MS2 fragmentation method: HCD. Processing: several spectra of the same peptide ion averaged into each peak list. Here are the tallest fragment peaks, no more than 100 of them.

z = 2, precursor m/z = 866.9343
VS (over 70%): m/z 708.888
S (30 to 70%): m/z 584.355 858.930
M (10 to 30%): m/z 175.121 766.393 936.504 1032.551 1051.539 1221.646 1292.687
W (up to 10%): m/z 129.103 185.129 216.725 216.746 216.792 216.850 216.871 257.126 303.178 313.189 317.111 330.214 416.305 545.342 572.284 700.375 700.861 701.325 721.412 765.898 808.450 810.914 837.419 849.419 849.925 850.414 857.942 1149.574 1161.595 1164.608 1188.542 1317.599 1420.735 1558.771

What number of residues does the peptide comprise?
14 residues in total.

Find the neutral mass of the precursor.
1731.854 Da, found by subtracting 1.00728 from the m/z and multiplying the difference by 2.

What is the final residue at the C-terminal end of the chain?
Arginine (R)

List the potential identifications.
SNDVREPFNEEKLR [99%]

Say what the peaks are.
* 175.121 = y1
* 416.305 = y3
* 545.342 = y4
* 1032.551 = y8
* 1161.595 = y9
* 708.888 = y11(2+)
* 766.393 = y12(2+)
* 317.111 = b3
* 572.284 = b5
* 701.325 = b6
* 1188.542 = b10
* 1317.599 = b11
* 1558.771 = b13
* 700.375 = y11-NH3(2+)
* 857.942 = parent-H2O(2+)

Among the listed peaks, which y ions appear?
y1, y3, y4, y8, y9, y11 and y12.

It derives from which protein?
Transcriptional repressor NrdR (nrdR, P0A8D0), residues 54 to 67.

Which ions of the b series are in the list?
b3, b5, b6, b10, b11 and b13.